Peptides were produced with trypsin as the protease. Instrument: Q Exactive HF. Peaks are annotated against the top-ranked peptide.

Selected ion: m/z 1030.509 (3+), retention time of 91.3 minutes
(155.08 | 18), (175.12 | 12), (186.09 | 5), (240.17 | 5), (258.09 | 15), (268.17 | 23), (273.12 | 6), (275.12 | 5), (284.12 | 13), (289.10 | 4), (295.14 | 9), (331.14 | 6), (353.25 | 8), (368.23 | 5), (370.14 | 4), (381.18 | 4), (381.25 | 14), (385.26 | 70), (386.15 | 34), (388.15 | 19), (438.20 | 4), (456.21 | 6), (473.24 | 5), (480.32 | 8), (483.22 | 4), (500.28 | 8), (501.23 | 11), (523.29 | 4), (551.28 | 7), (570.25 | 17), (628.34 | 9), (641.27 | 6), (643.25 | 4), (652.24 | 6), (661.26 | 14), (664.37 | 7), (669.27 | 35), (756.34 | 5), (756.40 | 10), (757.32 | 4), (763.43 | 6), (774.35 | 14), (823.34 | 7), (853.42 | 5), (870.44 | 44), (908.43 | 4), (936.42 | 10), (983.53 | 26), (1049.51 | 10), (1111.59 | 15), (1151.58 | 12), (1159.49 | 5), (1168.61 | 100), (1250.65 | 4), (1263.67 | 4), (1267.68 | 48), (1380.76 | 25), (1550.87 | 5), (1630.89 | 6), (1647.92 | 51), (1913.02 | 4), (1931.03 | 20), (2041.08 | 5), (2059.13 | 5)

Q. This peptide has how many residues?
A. Residue count: 28.

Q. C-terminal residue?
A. Arginine, R.

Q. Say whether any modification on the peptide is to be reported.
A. Yes. Modification list: carbamidomethylation on C6 and carbamidomethylation on C9.

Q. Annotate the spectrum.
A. 175.12 -> y1 | 385.26 -> y3 | 500.28 -> y4 | 628.34 -> y5 | 756.40 -> y6 | 870.44 -> y7 | 983.53 -> y8 | 1111.59 -> y9 | 1168.61 -> y10 | 1267.68 -> y11 | 1380.76 -> y12 | 1550.87 -> y14 | 1647.92 -> y15 | 1931.03 -> y18 | 388.15 -> b4 | 501.23 -> b5 | 661.26 -> b6 | 774.35 -> b7 | 1159.49 -> b10 | 368.23 -> y3-NH3 | 853.42 -> y7-NH3 | 1151.58 -> y10-NH3 | 1250.65 -> y11-NH3 | 1630.89 -> y15-NH3 | 1913.02 -> y18-H2O | 2041.08 -> y19-H2O | 370.14 -> b4-H2O | 483.22 -> b5-H2O | 643.25 -> b6-H2O | 756.34 -> b7-H2O | 757.32 -> b7-NH3 | 473.24 -> a5 | 155.08 -> int(PG) | 186.09 -> int(QG) | 258.09 -> int(PC(+57.02)) | 268.17 -> int(PGL) | 273.12 -> int(SQG) | 284.12 -> int(PGE) | 289.10 -> int(C(+57.02)Q) | 331.14 -> int(GLC(+57.02)) | 381.18 -> int(PGEP) | 381.25 -> int(PGLL) | 386.15 -> int(PC(+57.02)Q) | 438.20 -> int(PGEPG) | 480.32 -> int(PGLLV) | 551.28 -> int(PGEPGL) | 669.27 -> int(PC(+57.02)QPGE)

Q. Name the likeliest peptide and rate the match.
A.
- DSQGLC(+57.02)IPC(+57.02)QPGEPGLLVGQINQQDPLR - near certain

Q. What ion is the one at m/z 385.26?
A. Ion: y3. m/z: 385.26. Corresponds to the last 3 residues (PLR), charge 1+.